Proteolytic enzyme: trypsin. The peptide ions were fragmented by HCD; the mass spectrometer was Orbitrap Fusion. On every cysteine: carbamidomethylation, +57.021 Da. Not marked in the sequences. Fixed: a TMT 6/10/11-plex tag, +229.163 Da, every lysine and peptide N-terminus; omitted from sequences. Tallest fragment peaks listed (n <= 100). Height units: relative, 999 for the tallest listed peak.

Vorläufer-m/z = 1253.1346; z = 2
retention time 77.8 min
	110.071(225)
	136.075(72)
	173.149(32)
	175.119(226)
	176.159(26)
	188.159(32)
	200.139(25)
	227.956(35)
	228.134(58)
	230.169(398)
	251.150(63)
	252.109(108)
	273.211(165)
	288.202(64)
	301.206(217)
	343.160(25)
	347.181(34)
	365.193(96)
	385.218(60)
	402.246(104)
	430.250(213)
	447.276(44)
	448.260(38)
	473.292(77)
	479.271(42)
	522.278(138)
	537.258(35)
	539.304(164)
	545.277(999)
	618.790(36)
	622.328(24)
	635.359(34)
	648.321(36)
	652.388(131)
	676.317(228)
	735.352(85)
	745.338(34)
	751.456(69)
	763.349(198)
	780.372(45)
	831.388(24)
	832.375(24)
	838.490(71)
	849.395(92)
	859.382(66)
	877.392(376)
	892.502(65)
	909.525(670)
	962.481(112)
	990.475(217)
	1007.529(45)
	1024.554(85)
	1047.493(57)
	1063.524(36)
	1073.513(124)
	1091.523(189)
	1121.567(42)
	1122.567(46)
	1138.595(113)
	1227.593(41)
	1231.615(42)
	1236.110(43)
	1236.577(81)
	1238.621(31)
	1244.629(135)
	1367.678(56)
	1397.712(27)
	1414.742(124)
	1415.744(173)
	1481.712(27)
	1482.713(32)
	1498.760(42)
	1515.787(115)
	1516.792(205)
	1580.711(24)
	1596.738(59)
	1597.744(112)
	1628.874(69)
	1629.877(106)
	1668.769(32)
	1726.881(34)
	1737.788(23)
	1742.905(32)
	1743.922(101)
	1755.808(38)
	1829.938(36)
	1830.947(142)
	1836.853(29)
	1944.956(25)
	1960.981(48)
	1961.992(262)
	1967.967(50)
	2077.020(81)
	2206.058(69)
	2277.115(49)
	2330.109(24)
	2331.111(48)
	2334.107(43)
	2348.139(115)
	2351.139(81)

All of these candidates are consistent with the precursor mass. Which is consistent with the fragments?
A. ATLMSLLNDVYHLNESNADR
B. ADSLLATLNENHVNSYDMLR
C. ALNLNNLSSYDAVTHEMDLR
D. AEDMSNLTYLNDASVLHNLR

D: AEDMSNLTYLNDASVLHNLR.

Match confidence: very strong
Interpreted peaks: 545.277 b3; 909.525 y8; 230.169 tag ion; 877.392 b6; 676.317 b4; 175.119 y1; 110.071 imm. H; 301.206 b1; 990.475 b7; 430.250 b2; 1516.792 y13 isotope; 763.349 b5; 1091.523 b8; 1415.744 y12 isotope; 273.211 a1; 539.304 y4; 522.278 y4-NH3; 1244.629 prec-NH3^2; 652.388 y5; 1414.742 y12; 1073.513 b8-H2O; 1515.787 y13; 1138.595 y10; 962.481 a7; 1597.744 b12 isotope; 252.109 int HN; 1629.877 y14 isotope; 402.246 y3; 365.193 int LHN; 849.395 a6; 735.352 a5; 1024.554 y9; 1236.577 b9-H2O; 136.075 imm. Y; 838.490 y7; 1628.874 y14; 751.456 y6; 859.382 b6-H2O; 892.502 y8-NH3; 288.202 y2; 251.150 int LH; 385.218 y3-NH3; 1596.738 b12; 228.134 int NL; 1367.678 b10; 1960.981 y17; 1122.567 y10-NH3 isotope; 1007.529 y9-NH3; 1498.760 y13-NH3; 1121.567 y10-NH3; 1829.938 y16; 1063.524 a8; 648.321 a4; 635.359 y5-NH3; 745.338 b5-H2O; 1742.905 y15; 1482.713 b11 isotope; 1836.853 b15-NH3; 1481.712 b11; 1397.712 y12-NH3; 200.139 int NL-CO; 343.160 int LND; 1737.788 b14-NH3